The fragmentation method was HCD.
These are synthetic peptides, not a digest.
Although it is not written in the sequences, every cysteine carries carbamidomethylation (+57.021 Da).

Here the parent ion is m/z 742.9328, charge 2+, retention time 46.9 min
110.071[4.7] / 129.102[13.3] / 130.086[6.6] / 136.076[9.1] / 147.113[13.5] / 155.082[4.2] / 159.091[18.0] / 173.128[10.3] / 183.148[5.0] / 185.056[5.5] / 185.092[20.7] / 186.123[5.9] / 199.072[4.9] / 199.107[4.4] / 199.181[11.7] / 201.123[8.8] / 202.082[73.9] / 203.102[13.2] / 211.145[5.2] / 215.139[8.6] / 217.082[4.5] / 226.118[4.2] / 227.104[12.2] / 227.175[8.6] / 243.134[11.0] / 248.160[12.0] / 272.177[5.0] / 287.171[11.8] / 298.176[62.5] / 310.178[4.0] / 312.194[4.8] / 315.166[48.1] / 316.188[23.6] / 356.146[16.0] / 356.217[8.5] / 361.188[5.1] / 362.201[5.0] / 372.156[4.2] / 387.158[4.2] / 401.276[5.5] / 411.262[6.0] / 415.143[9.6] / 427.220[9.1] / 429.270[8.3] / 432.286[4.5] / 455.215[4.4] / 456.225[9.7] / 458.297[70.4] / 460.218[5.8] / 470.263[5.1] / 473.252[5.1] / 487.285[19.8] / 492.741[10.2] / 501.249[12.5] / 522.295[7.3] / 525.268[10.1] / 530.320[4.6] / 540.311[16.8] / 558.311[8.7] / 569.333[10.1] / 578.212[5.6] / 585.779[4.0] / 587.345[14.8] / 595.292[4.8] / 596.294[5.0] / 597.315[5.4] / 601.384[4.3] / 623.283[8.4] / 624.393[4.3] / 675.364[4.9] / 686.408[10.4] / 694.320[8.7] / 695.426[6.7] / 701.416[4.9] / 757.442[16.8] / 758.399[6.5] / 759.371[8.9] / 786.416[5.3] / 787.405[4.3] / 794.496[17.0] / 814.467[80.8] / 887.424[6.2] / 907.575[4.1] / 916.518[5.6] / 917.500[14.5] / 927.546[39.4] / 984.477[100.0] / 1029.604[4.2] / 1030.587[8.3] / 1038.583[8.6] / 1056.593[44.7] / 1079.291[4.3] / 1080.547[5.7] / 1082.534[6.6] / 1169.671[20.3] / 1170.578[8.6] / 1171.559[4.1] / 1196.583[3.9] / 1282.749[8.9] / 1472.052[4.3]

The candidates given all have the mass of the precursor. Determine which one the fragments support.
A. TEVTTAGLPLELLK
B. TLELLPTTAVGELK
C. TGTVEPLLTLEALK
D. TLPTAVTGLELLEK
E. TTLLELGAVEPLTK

E. Matched b and y ions by option: 1 for A, 2 for B, 1 for C, 4 for D and 15 for E.

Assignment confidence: 0.99
Labelled peaks: 147.11 [y1], 248.16 [y2], 458.30 [y4], 587.35 [y5], 686.41 [y6], 757.44 [y7], 814.47 [y8], 927.55 [y9], 1056.59 [y10], 1169.67 [y11], 1282.75 [y12], 203.10 [b2], 316.19 [b3], 429.27 [b4], 558.31 [b5], 129.10 [y1-H2O], 130.09 [y1-NH3], 569.33 [y5-H2O], 1038.58 [y10-H2O], 185.09 [b2-H2O], 298.18 [b3-H2O], 411.26 [b4-H2O], 401.28 [a4], 530.32 [a5], 183.15 [internal PL-CO], 199.11 [internal EP-CO], 199.18 [internal LL-CO], 211.15 [internal PL], 215.14 [internal TL], 227.10 [internal EP], 227.18 [internal LL], 243.13 [internal LE], 312.19 [internal PLT], 356.22 [internal LLE]